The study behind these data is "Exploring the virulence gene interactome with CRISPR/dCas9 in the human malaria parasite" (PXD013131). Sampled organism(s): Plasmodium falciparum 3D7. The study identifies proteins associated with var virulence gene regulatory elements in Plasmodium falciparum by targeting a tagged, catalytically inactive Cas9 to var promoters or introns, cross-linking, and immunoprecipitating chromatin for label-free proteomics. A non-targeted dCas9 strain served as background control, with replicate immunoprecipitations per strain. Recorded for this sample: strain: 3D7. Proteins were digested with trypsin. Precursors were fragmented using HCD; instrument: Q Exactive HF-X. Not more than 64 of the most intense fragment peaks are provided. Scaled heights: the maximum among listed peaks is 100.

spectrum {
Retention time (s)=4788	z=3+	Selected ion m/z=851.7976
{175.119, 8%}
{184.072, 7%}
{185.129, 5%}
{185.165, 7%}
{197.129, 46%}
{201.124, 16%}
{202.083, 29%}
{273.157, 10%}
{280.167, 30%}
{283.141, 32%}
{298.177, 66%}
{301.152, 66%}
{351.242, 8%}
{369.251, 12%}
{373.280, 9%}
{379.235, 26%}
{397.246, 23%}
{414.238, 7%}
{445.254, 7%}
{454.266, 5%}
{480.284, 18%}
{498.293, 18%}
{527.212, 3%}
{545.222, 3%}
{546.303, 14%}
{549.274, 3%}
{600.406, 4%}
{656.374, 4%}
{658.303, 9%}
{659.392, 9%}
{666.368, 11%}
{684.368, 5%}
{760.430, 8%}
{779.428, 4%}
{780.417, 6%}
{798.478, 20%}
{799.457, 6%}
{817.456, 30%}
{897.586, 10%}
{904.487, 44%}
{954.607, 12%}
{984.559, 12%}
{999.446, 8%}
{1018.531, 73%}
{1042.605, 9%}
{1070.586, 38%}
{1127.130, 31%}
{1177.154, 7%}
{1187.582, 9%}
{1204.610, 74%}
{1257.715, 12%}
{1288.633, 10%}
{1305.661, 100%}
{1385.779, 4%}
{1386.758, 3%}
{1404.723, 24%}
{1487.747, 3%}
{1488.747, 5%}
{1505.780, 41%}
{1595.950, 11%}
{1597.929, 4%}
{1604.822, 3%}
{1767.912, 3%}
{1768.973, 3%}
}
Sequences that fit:
1. NSVIGDTVGDPLKDTSGPSLNILIK, probability 90%
Molecular formula: C111H189N29O39
Monoisotopic mass: 2552.3697 Da
Backbone bonds with an ion: 10 of 24
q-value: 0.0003
Protein match: H(+)-exporting diphosphatase (PF3D7_1456800, Q8IKR1)
Protein positions: 666-690
Fragment assignments: 184.072 b2-H2O | 202.083 b2 | 273.157 a3 | 280.167 int. PSL-H2O | 283.141 b3-H2O | 298.177 int. PSL | 301.152 b3 | 373.280 y3 | 414.238 b4 | 454.266 int. DPLK | 600.406 y5 | 798.478 y15^2 | 897.586 y8 | 954.607 y9 | 984.559 y19^2 | 1070.586 y21^2 | 1127.130 y22^2 | 1257.715 y12 | 1595.950 y15